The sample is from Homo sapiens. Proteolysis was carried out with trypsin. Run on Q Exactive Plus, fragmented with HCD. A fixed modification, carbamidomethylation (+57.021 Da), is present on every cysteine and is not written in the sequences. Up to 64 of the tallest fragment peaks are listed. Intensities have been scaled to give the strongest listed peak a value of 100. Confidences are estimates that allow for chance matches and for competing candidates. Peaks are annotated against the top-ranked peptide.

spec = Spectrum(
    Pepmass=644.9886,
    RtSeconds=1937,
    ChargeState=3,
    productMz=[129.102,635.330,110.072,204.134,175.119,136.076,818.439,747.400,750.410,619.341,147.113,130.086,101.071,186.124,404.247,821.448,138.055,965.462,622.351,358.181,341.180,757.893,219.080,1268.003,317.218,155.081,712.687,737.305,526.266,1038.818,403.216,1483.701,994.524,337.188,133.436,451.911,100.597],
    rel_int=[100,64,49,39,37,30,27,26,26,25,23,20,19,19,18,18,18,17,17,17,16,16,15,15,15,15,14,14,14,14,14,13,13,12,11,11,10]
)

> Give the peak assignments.
- 147.11: y1
- 204.13: y2
- 317.22: y3
- 404.25: y4
- 619.34: y6
- 747.40: y7
- 818.44: y8
- 965.46: y9
- 622.35: b6
- 750.41: b7
- 821.45: b8
- 129.10: y1-H2O
- 130.09: y1-NH3
- 186.12: y2-H2O
- 337.19: b3-H2O
- 101.07: imm(Q)

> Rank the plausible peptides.
#1 KPEGPIQAM[Oxidation]M[Oxidation]AQSQSLGK: 99%

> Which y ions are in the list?
y1, y2, y3, y4, y6, y7, y8 and y9.

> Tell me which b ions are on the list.
b6, b7 and b8.

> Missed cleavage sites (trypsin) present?
There are none.